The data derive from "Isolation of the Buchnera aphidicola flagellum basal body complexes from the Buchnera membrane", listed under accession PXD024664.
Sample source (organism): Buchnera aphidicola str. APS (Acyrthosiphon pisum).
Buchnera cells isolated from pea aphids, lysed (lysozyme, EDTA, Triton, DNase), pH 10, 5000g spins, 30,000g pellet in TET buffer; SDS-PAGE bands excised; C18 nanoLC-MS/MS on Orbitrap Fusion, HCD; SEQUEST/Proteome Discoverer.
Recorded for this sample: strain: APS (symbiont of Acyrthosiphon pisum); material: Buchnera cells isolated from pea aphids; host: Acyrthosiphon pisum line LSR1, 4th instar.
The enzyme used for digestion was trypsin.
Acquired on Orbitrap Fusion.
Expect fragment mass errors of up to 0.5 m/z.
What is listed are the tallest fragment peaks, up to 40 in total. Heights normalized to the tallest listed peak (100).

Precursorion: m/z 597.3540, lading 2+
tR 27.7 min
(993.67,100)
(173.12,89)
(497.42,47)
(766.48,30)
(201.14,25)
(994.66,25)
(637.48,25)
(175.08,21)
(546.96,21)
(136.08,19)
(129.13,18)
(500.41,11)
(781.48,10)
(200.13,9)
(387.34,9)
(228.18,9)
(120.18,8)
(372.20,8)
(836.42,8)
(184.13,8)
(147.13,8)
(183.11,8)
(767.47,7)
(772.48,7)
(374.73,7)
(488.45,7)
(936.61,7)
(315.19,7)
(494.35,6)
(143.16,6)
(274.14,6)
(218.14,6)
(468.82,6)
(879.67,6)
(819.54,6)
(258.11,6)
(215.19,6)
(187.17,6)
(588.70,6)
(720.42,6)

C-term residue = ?
R = arginine.

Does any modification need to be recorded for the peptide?
Negative.

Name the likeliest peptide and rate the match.
TVGGIEHILVR
Estimated probability: 0.99

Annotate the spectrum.
175.08 [y1] | 274.14 [y2] | 387.34 [y3] | 500.41 [y4] | 637.48 [y5] | 766.48 [y6] | 879.67 [y7] | 936.61 [y8] | 468.82 [y8++] | 993.67 [y9] | 497.42 [y9++] | 546.96 [y10++] | 201.14 [b2] | 258.11 [b3] | 315.19 [b4] | 374.73 [y6-H2O++] | 488.45 [y9-H2O++] | 183.11 [b2-H2O] | 184.13 [b2-NH3] | 173.12 [a2] | 767.47 [y6 M+1] | 994.66 [y9 M+1]

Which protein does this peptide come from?
Acetolactate synthase large subunit (ilvI, P57321), residues 39 to 49.

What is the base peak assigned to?
m/z 993.67 is identified as y9, representing the last 9 residues (GGIEHILVR), charge 1+.

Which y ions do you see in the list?
y1, y2, y3, y4, y5, y6, y7, y8, y9 and y10.